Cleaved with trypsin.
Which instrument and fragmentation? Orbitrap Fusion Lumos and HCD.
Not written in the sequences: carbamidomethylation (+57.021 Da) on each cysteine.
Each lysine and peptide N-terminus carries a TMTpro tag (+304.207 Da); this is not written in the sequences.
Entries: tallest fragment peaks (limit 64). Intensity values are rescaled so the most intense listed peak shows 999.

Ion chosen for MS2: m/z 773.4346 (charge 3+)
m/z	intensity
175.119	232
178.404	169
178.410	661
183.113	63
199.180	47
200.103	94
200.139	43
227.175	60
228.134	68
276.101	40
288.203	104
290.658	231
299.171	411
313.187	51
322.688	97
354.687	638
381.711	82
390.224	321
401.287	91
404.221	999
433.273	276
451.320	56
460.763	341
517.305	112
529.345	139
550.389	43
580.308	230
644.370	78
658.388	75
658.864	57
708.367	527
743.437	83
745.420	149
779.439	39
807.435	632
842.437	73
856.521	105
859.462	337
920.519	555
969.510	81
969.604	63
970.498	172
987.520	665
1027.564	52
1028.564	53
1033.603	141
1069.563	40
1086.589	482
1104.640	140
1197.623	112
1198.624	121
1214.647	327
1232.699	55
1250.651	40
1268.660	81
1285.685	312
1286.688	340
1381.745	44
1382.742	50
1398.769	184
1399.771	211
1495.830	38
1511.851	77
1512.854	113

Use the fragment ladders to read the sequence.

Neutral mass 2317.282 Da (precursor m/z 773.4346, 3+).

Stepping through the y ions from the C-terminus, beginning from water plus a proton (19.018):
y1 175.119: +156.101 = R
y2 288.203: +113.084 = L/I
y3 401.287: +113.084 = L/I
y4 529.345: +128.058 = Q
y5 658.388: +129.043 = E
y6 745.420: +87.032 = S
y7 859.462: +114.042 = N
y8 987.520: +128.058 = Q
y9 1086.589: +99.069 = V
y10 1214.647: +128.058 = Q
y11 1285.685: +71.038 = A
y12 1398.769: +113.084 = L/I
y13 1511.851: +113.082 = L/I
Subtract the last y ion from the whole peptide (MH+): 806.44 = a gap, left open

Here is the b series, read from the N-terminus and starting from a proton (1.007):
b1 433.273: +432.266 = Q with the terminal +304.21
b2 580.308: +147.035 = M(+15.99)
b3 708.367: +128.059 = Q
b4 807.435: +99.068 = V
b5 920.519: +113.084 = L/I
b6 1033.603: +113.084 = L/I
b7 1104.640: +71.037 = A
b8 1232.699: +128.059 = Q

QM[Oxidation]QVLLAQVQNSEQLLR, calculated mass 2317.275 Da, is the peptide that was matched. The ladders do not distinguish L from I.

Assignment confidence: very strong, 99%
Peak labels: 175.12 -> y1 +R | 288.20 -> y2 +L | 401.29 -> y3 +L | 529.35 -> y4 +Q | 658.39 -> y5 +E | 745.42 -> y6 +S | 859.46 -> y7 +N | 987.52 -> y8 +Q | 1086.59 -> y9 +V | 1214.65 -> y10 +Q | 1285.69 -> y11 +A | 1398.77 -> y12 +L | 1511.85 -> y13 +L | 433.27 -> b1 +Q | 580.31 -> b2 +M[Oxidation] | 708.37 -> b3 +Q | 807.44 -> b4 +V | 920.52 -> b5 +L | 1033.60 -> b6 +L | 1104.64 -> b7 +A | 1232.70 -> b8 +Q | 842.44 -> y7-NH3 | 969.51 -> y8-H2O | 970.50 -> y8-NH3 | 1069.56 -> y9-NH3 | 1197.62 -> y10-NH3 | 1268.66 -> y11-NH3 | 1381.75 -> y12-NH3 | 644.37 -> b3-CH4SO | 743.44 -> b4-CH4SO | 856.52 -> b5-CH4SO | 969.60 -> b6-CH4SO | 779.44 -> a4 | 199.18 -> internal LL-CO | 200.10 -> internal AQ | 200.14 -> internal QV-CO | 227.18 -> internal LL | 228.13 -> internal QV | 276.10 -> internal M[Oxidation]Q | 299.17 -> internal AQV | 313.19 -> internal LAQ | 1198.62 -> y10-NH3 iso1 | 1286.69 -> y11 iso1 | 1382.74 -> y12-NH3 iso1 | 1399.77 -> y12 iso1 | 1512.85 -> y13 iso1